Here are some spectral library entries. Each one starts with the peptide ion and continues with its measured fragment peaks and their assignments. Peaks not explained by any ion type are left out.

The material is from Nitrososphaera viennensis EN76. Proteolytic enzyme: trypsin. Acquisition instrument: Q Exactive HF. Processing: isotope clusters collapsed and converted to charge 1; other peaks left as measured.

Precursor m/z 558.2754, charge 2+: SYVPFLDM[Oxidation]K
84.081	39	imm. K-NH3
86.097	255	imm. L/I
120.081	37	imm. F
129.102	67	y1-H2O
136.076	90	imm. Y
147.113	39	y1
197.128	28	internal VP
217.133	30	internal PF-CO
223.107	944	a2
230.149	34	y2-CH4SO
245.128	84	internal PF
251.102	999	b2
294.148	171	y2
345.176	54	y3-CH4SO
376.150	25	internal LDM[Oxidation]
409.174	75	y3
458.259	28	y4-CH4SO
473.239	153	internal PFLD
522.258	96	y4
605.328	34	y5-CH4SO
669.327	99	y5
702.381	574	y6-CH4SO
748.366	35	y6-H2O
766.379	781	y6
801.446	74	y7-CH4SO
847.435	26	y7-H2O
865.454	29	y7
Probability: 0.99

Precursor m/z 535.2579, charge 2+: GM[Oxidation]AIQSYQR
86.097	132	imm. L/I
141.066	202	b2-CH4SO
175.119	183	y1
205.064	706	b2
276.101	690	b3
553.273	513	y4
664.304	104	y5-NH3
681.331	999	y5
794.415	458	y6
865.452	911	y7
Probability: 0.99